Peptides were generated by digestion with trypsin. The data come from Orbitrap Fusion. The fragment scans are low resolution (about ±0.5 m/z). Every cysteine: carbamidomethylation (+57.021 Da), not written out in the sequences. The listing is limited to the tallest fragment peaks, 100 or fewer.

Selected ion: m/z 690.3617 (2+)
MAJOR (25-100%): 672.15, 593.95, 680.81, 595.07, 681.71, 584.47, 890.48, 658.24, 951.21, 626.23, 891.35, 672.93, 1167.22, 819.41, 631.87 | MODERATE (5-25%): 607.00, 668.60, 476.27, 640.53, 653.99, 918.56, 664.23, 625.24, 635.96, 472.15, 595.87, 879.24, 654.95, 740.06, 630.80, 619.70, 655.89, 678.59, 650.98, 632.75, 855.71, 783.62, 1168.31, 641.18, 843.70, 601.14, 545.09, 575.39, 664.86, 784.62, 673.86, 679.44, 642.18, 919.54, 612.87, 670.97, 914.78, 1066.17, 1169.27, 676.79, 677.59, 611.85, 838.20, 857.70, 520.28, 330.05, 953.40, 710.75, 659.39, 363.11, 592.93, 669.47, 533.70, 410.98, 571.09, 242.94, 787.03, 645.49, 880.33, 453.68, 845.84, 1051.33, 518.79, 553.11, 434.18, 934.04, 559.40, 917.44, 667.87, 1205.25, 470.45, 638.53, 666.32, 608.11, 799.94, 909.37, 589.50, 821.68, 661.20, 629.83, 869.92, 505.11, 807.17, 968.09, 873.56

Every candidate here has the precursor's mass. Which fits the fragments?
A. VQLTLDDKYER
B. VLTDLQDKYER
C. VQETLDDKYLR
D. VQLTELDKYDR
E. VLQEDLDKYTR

VLTDLQDKYER, choice B. Matched b and y ions by option: 5 for A, 11 for B, 3 for C, 5 for D and 7 for E.

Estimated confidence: near certain, 99%
Fragment assignments:
* 584.47 = y9²⁺
* 951.21 = y7
* 1167.22 = y9
* 476.27 = y7²⁺
* 1168.31 = y9 M+1
* 1066.17 = y8
* 838.20 = y6
* 533.70 = y8²⁺
* 410.98 = b4-H2O
* 1205.25 = b10